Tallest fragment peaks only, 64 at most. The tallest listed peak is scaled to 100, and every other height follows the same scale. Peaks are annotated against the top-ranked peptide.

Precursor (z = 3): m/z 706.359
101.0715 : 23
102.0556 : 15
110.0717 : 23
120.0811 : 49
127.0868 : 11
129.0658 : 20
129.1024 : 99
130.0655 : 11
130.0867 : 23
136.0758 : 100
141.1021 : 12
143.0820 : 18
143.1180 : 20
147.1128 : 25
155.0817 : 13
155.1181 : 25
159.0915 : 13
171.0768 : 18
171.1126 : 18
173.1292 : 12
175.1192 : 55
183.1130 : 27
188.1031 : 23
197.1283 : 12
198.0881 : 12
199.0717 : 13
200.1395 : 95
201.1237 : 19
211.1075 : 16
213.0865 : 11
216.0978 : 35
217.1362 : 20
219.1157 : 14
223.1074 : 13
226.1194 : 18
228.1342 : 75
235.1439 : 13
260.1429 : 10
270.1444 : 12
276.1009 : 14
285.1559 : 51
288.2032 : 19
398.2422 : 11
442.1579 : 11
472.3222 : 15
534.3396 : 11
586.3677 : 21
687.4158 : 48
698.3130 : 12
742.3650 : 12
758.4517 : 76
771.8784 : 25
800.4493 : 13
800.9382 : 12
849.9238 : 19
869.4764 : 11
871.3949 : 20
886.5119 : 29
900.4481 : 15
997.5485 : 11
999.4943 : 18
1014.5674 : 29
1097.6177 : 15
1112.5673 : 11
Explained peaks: 175.1192 [y1]; 288.2032 [y2]; 472.3222 [y4]; 586.3677 [y5]; 687.4158 [y6]; 758.4517 [y7]; 886.5119 [y8]; 1014.5674 [y9]; 228.1342 [b2]; 285.1559 [b3]; 398.2422 [b4]; 869.4764 [y8-NH3]; 997.5485 [y9-NH3]; 211.1075 [b2-NH3]; 200.1395 [a2]; 101.0715 [immonium Q]; 102.0556 [immonium E]
Best match: NLGIESQDVM(ox)QQATNAILR (very strong, 99%)
Modified residues: oxidation on M10 | Cleavages seen: 11 of 18 | Protein: Probable ATP-dependent RNA helicase DDX46 (DDX46, Q7L014) | Precursor neutral mass: 2116.055 Da

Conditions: Species sampled: Homo sapiens. Sample details: material: peripheral blood mononuclear cells; treatment: inflammatory stimulation; extract: nuclear proteins; method: Q Exactive LC-MS/MS. enzyme=trypsin. Fragmentation method: HCD.